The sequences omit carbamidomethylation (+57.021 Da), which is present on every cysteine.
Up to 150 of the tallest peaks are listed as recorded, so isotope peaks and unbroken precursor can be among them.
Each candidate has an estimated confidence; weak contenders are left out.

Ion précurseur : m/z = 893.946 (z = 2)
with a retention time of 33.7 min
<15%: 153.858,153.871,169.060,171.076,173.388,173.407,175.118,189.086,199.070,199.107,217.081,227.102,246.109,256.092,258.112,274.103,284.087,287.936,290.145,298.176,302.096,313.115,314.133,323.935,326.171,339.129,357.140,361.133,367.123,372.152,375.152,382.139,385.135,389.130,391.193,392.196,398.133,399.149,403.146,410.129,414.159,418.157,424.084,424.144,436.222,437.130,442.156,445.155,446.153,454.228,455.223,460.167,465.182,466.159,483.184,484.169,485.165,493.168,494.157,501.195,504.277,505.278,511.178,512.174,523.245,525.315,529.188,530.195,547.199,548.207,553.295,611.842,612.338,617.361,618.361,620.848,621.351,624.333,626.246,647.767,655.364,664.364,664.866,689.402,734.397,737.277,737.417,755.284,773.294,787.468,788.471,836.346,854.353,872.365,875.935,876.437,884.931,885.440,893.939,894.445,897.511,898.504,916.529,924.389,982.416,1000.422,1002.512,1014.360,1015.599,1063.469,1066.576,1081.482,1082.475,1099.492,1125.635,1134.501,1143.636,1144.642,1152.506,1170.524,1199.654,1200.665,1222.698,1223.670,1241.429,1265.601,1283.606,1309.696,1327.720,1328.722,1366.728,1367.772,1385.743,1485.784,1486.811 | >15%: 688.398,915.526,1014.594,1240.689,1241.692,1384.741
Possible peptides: {"EGDTGSPEVQVAILTDR": 0.99}
Modified residues: none | Molecular formula: C74H123N21O30 | Intensity explained: 86% | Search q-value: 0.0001 | Source protein: Small ribosomal subunit protein uS15 (rpsO, A0A0D8FVU7) | Protein positions: 15-31 | Species: Ferrimicrobium acidiphilum | Observed mass: 1785.877 Da | Residues the ladder does not order: E1-D3
Fragment assignments:
* 169.060 = b(2)-H2O
* 175.118 = y(1)
* 189.086 = int DT-CO
* 199.070 = int DT-H2O
* 199.107 = int PE-CO
* 217.081 = int DT
* 227.102 = int PE
* 246.109 = int TGS
* 274.103 = a(3)
* 284.087 = b(3)-H2O
* 290.145 = y(2)
* 302.096 = b(3)
* 314.133 = int SPE
* 326.171 = int PEV
* 361.133 = int DTGS
* 375.152 = a(4)
* 385.135 = b(4)-H2O
* 391.193 = y(3)
* 392.196 = y(3)+i
* 403.146 = b(4)
* 442.156 = b(5)-H2O
* 454.228 = int PEVQ
* 460.167 = b(5)
* 504.277 = y(4)
* 505.278 = y(4)+i
* 529.188 = b(6)-H2O
* 530.195 = b(6)-H2O+i
* 547.199 = b(6)
* 548.207 = b(6)+i
* 553.295 = int PEVQV
* 611.842 = y(11)-H2O(2+)
* 612.338 = y(11)-NH3(2+)
* 617.361 = y(5)
* 618.361 = y(5)+i
* 620.848 = y(11)(2+)
* 621.351 = y(11)(2+)+i
* 624.333 = int PEVQVA
* 626.246 = b(7)-H2O
* 655.364 = y(12)-H2O(2+)
* 664.364 = y(12)(2+)
* 664.866 = y(12)(2+)+i
* 688.398 = y(6)
* 689.402 = y(6)+i
* 734.397 = y(14)-H2O(2+)
* 755.284 = b(8)-H2O
* 773.294 = b(8)
* 787.468 = y(7)
* 788.471 = y(7)+i
* 854.353 = b(9)-H2O
* 872.365 = b(9)
* 884.931 = parent-H2O(2+)
* 885.440 = parent-H2O(2+)+i
* 893.939 = parent(2+)
* 894.445 = parent(2+)+i
* 897.511 = y(8)-H2O
* 898.504 = y(8)-NH3
* 915.526 = y(8)
* 916.529 = y(8)+i
* 982.416 = b(10)-H2O
* 1000.422 = b(10)
* 1014.594 = y(9)
* 1015.599 = y(9)+i
* 1081.482 = b(11)-H2O
* 1099.492 = b(11)
* 1125.635 = y(10)-H2O
* 1143.636 = y(10)
* 1144.642 = y(10)+i
* 1152.506 = b(12)-H2O
* 1170.524 = b(12)
* 1223.670 = y(11)-NH3
* 1240.689 = y(11)
* 1241.692 = y(11)+i
* 1265.601 = b(13)-H2O
* 1283.606 = b(13)
* 1327.720 = y(12)
* 1328.722 = y(12)+i
* 1366.728 = y(13)-H2O
* 1384.741 = y(13)
* 1385.743 = y(13)+i
* 1485.784 = y(14)

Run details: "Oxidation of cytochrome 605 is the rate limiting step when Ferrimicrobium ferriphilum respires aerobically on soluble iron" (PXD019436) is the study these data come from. The sample was obtained from Ferrimicrobium acidiphilum DSM 19497. The sample: run type: fraction series; strain: DSM 19497; material: cells; fraction: basic reverse phase fraction 06. The proteins were cleaved with trypsin. MS/MS on Orbitrap Fusion, fragmentation by HCD.